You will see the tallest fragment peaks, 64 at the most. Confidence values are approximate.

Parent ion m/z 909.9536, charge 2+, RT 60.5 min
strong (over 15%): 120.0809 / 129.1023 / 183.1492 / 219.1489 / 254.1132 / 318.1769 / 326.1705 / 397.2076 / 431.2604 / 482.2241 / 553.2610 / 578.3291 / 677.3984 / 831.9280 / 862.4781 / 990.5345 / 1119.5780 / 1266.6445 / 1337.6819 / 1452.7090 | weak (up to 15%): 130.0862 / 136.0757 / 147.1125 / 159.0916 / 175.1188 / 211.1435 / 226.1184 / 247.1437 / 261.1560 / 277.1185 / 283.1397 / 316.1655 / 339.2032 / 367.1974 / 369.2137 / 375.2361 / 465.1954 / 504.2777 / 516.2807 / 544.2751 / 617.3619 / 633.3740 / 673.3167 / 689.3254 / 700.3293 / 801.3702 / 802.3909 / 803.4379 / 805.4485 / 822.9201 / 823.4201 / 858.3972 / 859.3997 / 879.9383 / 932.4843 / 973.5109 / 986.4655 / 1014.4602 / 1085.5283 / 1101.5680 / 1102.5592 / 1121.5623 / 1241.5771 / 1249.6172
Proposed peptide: (ac)-NPLDAFEQGQVFLGNK - high, 99%
Molecular formula: C82H123N21O26; Calculated monoisotopic mass: 1817.8948 Da; Precursor mass error: -1.2 ppm; Backbone bonds with an ion: 15 of 15; Protein's organism: Homo sapiens; Measured neutral mass: 1817.893 Da; Residues whose order the peaks leave open: none
Peak annotations:
120.0809 → imm(F)
129.1023 → y1-H2O
130.0862 → y1-NH3
147.1125 → y1
183.1492 → internal PL-CO
211.1435 → internal PL
219.1489 → internal VF-CO
226.1184 → a2
247.1437 → internal VF
254.1132 → b2
261.1560 → y2
277.1185 → internal FE
318.1769 → y3
326.1705 → internal PLD
339.2032 → a3
367.1974 → b3
397.2076 → internal PLDA
431.2604 → y4
465.1954 → b4-NH3
482.2241 → b4
544.2751 → internal PLDAF
553.2610 → b5
578.3291 → y5
673.3167 → internal PLDAFE
677.3984 → y6
700.3293 → b6
805.4485 → y7
822.9201 → y15-H2O++
823.4201 → y15-NH3++
831.9280 → y15++
862.4781 → y8
973.5109 → y9-NH3
990.5345 → y9
1014.4602 → b9
1101.5680 → y10-H2O
1102.5592 → y10-NH3
1119.5780 → y10
1241.5771 → b11
1249.6172 → y11-NH3
1266.6445 → y11
1337.6819 → y12
1452.7090 → y13

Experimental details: Organism: Homo sapiens. Enzymatic digestion was performed using trypsin. MS2 fragmentation method: HCD.